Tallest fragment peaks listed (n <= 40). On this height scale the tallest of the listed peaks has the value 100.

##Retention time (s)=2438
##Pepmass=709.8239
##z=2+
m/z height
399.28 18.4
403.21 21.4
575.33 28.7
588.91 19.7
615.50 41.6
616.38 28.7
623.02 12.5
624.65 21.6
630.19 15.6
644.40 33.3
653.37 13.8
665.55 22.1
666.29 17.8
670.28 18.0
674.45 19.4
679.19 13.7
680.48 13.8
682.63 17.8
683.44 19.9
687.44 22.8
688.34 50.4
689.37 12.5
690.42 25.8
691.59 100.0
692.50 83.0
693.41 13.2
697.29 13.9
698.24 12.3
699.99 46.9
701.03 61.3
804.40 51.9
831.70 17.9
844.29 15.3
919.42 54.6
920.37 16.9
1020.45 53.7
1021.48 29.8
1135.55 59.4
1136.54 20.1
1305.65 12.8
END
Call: IGLDTDNDGDIDR (very strong, 99%)
Modifications: none | Molecular formula: C56H91N17O26 | Share of listed intensity explained: 41% | Bond coverage: 8 of 12 | Precursor neutral mass: 1417.633 Da
Identified fragments:
b4	399.28
y3	403.21
y5	575.33
y12^2	653.37
y6	690.42
prec-H2O^2	701.03
y7	804.40
b8	844.29
y8	919.42
y8+i	920.37
y9	1020.45
y9+i	1021.48
y10	1135.55
y10+i	1136.54
y12	1305.65

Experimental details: Source species: Haloferax volcanii. The sample: strain: H66; genotype: wild type; material: cells; extract: cytosolic fraction; medium: Hv-Ca medium with uracil; time: exponential phase (OD650 0.6-0.74). The protease used was trypsin. MS instrument: LTQ Orbitrap Velos | fragmentation: CID. Expect fragment mass errors of up to 0.5 m/z.